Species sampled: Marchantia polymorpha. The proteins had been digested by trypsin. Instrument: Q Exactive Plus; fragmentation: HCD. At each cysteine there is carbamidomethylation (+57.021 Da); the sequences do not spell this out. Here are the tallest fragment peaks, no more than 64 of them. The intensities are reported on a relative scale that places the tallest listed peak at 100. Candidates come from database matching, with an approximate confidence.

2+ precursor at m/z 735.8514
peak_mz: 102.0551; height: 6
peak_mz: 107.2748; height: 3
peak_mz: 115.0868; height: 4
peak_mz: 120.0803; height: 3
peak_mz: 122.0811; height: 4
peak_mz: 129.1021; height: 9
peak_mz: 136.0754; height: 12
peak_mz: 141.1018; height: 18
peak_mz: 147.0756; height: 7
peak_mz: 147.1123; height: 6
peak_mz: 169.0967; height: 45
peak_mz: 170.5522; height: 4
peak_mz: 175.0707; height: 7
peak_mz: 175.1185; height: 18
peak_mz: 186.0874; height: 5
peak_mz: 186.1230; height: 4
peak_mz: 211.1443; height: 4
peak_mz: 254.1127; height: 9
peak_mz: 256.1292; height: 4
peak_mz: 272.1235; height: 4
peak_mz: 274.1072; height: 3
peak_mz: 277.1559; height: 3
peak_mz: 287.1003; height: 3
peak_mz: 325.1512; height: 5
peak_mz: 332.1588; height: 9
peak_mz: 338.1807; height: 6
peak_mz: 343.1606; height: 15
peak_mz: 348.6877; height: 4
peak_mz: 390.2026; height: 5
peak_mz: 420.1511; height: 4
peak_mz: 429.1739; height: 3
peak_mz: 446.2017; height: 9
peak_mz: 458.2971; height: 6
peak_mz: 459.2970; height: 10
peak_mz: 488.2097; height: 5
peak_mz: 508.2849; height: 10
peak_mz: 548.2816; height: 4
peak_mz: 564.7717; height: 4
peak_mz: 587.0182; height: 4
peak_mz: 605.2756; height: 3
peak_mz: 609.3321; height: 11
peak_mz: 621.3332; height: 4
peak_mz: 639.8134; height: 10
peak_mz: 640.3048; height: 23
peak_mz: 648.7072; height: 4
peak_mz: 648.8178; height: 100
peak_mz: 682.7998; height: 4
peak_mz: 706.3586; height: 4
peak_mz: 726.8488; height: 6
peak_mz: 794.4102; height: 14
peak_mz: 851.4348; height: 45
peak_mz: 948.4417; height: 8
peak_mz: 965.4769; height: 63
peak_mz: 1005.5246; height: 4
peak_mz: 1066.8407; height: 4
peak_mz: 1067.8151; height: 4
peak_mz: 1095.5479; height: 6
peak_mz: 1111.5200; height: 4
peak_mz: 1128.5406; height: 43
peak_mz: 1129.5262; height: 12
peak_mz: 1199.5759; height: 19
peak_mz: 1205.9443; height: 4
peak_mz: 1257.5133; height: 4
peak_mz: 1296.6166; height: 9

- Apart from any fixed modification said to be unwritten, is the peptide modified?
  No, none to report.

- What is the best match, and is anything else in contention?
  SSPAYNGGQTGLYR (99%)

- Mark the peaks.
  136.0754 Imm-Y, 141.1018 int. PA-CO, 147.0756 a2, 169.0967 int. PA, 175.0707 b2, 175.1185 y1, 186.0874 int. GQ, 254.1127 b3-H2O, 256.1292 int. SPA, 272.1235 b3, 277.1559 int. LY, 325.1512 b4-H2O, 332.1588 int. PAY, 338.1807 y2, 343.1606 b4, 446.2017 int. PAYN, 488.2097 b5-H2O, 508.2849 y4, 564.7717 y10++, 609.3321 y5, 639.8134 y12-H2O++, 640.3048 y12-NH3++, 648.8178 y12++, 726.8488 parent-H2O++, 794.4102 y7, 851.4348 y8, 948.4417 y9-NH3, 965.4769 y9, 1111.5200 y10-NH3, 1128.5406 y10, 1199.5759 y11, 1296.6166 y12